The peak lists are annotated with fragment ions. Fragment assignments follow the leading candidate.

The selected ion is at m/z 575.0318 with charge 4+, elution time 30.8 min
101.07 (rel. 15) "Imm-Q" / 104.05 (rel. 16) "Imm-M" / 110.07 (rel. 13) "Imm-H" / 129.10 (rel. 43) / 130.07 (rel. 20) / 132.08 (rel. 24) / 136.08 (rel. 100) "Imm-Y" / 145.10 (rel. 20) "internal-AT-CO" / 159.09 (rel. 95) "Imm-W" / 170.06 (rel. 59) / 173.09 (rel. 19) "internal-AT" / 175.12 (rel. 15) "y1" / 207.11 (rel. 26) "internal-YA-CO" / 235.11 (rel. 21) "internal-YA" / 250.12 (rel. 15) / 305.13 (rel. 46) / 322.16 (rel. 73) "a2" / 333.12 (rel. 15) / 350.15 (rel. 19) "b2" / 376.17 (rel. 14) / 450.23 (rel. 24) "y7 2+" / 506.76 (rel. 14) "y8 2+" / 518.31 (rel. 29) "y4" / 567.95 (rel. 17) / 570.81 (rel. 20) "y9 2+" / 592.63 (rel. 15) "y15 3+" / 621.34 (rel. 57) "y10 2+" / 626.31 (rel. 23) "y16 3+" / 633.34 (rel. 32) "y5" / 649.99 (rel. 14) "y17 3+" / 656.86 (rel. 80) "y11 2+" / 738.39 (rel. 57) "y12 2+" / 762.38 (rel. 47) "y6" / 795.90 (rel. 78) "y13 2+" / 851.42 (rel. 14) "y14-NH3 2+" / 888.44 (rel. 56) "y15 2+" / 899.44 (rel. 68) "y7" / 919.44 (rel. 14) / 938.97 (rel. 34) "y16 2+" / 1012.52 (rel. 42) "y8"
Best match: WYATGQDYATKLHEDLVMR
Est. probability: 0.99
Elemental formula: C103H153N27O31S; Error: +1.5 ppm; Intensity explained: 81%; Source protein: Small ribosomal subunit protein uS3 (rpsC, B2UMT3); Stretches of unproven order: W1-Y2, G5-Q6, L16-M18

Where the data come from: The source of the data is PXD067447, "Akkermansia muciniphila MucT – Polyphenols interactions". The sample material stems from Akkermansia muciniphila ATCC BAA-835. The sample was digested using trypsin. MS instrument: Orbitrap Exploris 480 | fragmentation: HCD.